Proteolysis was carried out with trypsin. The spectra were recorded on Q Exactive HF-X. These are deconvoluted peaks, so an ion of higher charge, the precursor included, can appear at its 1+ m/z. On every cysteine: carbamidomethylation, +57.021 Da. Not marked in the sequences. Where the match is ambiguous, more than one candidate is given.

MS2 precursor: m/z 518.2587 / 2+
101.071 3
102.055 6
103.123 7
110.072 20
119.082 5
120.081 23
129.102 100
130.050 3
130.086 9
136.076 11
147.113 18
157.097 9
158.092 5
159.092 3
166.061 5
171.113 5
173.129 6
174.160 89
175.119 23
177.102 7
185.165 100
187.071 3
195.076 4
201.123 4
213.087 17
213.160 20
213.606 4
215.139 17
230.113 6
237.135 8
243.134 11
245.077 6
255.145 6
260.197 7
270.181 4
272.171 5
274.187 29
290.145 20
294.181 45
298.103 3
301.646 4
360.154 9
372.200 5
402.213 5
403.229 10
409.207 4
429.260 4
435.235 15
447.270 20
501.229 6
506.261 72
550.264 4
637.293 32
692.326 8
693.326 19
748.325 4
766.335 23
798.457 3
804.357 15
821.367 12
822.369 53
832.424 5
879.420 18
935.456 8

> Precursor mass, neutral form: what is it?
1034.503 Da, found by subtracting 1.00728 from the m/z and multiplying the difference by 2.

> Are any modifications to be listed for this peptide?
Negative.

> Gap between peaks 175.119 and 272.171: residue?
That is a gap of 97.052, so it matches proline (P) (residue mass 97.053).

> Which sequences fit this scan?
GVLESDYPR, 0.99

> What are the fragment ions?
102.06 (immonium E), 129.10 (a2), 136.08 (immonium Y), 157.10 (b2), 158.09 (y1-NH3), 175.12 (y1), 255.15 (y2-NH3), 270.18 (b3), 272.17 (y2), 435.24 (y3), 550.26 (y4), 637.29 (y5), 748.33 (y6-H2O), 766.34 (y6), 879.42 (y7)

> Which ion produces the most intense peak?
m/z 129.102 is due to a2, that is, the first 2 residues (GV), charge 1+, minus CO.